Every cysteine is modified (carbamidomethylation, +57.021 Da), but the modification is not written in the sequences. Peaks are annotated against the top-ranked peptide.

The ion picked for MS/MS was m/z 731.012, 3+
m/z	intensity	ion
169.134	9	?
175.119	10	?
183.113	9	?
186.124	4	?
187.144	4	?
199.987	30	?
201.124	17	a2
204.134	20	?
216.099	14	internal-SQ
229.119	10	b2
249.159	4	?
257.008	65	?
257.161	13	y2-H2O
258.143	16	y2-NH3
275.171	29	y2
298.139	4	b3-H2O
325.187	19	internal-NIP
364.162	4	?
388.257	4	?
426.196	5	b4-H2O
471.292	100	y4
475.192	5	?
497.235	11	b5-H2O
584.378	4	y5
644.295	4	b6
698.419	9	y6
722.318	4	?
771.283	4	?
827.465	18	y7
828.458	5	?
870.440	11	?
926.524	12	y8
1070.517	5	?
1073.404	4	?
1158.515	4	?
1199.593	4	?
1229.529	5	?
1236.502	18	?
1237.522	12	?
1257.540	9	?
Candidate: EVSQAESSDTCAVENIPVQK - 0.90
Chemical formula: C89H147N25O37S; Calculated mass: 2190.0110 Da; Cleavages seen: 8 of 19; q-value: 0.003; From protein: Uncharacterized protein (DPMN_145644, A0A9D4J1D9); Organism: Dreissena polymorpha; Neutral mass: 2190.014 Da; Stretches of unproven order: E1-V2, S3-E6, S7-A12, P17-V18, Q19-K20

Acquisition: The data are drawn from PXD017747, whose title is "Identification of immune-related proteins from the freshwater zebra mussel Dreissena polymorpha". The sample comes from Dreissena polymorpha. Proteolysis was carried out with trypsin. The mass spectrometer was Q Exactive HF.